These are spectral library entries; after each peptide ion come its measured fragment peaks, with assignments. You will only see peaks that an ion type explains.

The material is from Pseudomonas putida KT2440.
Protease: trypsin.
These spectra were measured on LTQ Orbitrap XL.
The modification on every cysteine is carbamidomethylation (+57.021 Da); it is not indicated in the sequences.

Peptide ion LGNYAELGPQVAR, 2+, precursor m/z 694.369
[136.076,194] <Y immonium>
[175.118,125] <y(1)>
[285.156,378] <b(3)>
[570.336,220] <y(5)>
[627.356,999] <y(6)>
[740.438,497] <y(7)>
[869.484,618] <y(8)>
[940.516,587] <y(9)>
Conf.: 99%